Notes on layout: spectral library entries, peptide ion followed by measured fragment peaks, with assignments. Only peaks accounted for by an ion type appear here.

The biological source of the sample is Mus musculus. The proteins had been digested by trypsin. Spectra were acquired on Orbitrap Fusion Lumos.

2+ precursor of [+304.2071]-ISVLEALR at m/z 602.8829
158.09 5 y_1-NH3
175.12 30 y_1
271.18 6 y_2-NH3
305.21 10 cleaved tag
314.17 3 int(LEA)
342.21 3 y_3-NH3
359.24 21 y_3
390.30 7 a_1
418.30 18 b_1
505.33 10 b_2
586.39 3 b_3-H2O
700.43 3 y_6
717.48 12 b_4
787.47 13 y_7
846.52 14 b_5
917.56 10 b_6
1204.76 100 precursor
Probability correct: 99%

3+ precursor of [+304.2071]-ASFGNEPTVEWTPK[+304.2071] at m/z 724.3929
120.08 14 immonium F
159.09 16 immonium W
274.69 7 y_2++
305.21 41 cleaved tag
348.26 4 a_1
376.25 12 b_1
451.32 100 y_1
463.28 9 b_2
548.37 54 y_2
610.35 9 b_3
649.42 6 y_3
667.37 9 b_4
781.42 20 b_5
910.46 34 b_6
Probability correct: 99%

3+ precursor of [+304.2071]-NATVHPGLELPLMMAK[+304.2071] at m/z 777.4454
110.07 44 immonium H
155.08 20 int(PG)
183.15 18 int(LP-CO)
211.14 20 int(LP)
235.12 7 int(HP)
268.16 29 int(PGL)
300.15 7 int(GLE)
305.21 40 cleaved tag
397.21 38 int(PGLE)
414.24 18 b_5++
419.26 16 b_1
451.32 77 y_1
490.29 16 b_2
510.29 9 int(PGLEL)
522.36 30 y_2
573.33 9 b_3-H2O
591.34 76 b_3
653.40 31 y_3
662.42 17 a_4
668.88 7 b_10++
672.40 25 b_4-H2O
690.41 100 b_4
784.44 31 y_4
799.47 21 a_5
827.47 46 b_5
897.52 7 y_5
981.54 33 b_7
994.57 41 y_6
1094.63 38 b_8
1195.67 23 a_9
1223.67 51 b_9
Probability correct: 99%

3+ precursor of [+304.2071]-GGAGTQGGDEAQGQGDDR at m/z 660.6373
158.09 11 y_1-NH3
173.06 7 int(GD)
175.12 46 y_1
186.09 10 int(QG)
230.08 11 int(GGD)
245.08 19 int(DE)
273.12 8 y_2-NH3
290.15 84 y_2
358.14 7 int(QGGD)
362.24 11 b_1
379.16 6 y_7-H2O++
405.17 8 y_3
419.26 38 b_2
445.17 7 y_4-NH3
462.19 33 y_4
462.30 21 a_3
490.29 72 b_3
547.32 86 b_4
573.23 8 y_5-NH3
590.25 12 y_5
620.37 19 a_5
630.25 12 y_6-NH3
630.35 70 b_5-H2O
647.27 100 y_6
648.36 63 b_5
748.43 8 a_6
757.32 9 y_7-H2O
758.31 34 y_7-NH3
758.41 8 b_6-H2O
775.33 41 y_7
776.42 29 b_6
833.44 24 b_7
846.37 55 y_8
890.46 9 b_8
957.40 12 y_9-H2O
975.41 28 y_9
1090.44 12 y_10
1147.46 18 y_11
1187.45 6 y_12-NH3
1204.48 49 y_12
Probability correct: 99%

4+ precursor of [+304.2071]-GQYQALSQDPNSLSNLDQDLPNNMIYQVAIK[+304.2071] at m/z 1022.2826
136.08 21 immonium Y
183.15 9 int(LP-CO)
202.08 6 int(NS)
211.14 11 int(LP)
212.10 20 int(PN)
244.09 6 int(QD)
281.12 11 int(PNS-H2O)
292.13 15 int(QY)
299.13 9 int(PNS)
305.21 13 cleaved tag
326.15 31 int(PNN)
331.12 6 int(SQD)
359.12 5 int(DQD)
362.24 7 b_1
451.32 100 y_1
457.19 22 int(PNNM)
490.29 31 b_2
564.40 48 y_2
570.27 9 int(PNNMI)
625.36 8 a_3
635.44 64 y_3
653.36 27 b_3
734.51 27 y_4
781.41 68 b_4
852.45 60 b_5
862.57 7 y_5
937.54 6 a_6
965.54 49 b_6
1025.63 23 y_6
1052.57 14 b_7
1162.62 10 b_8-H2O
1180.62 9 b_8
1295.65 63 b_9
Probability correct: 99%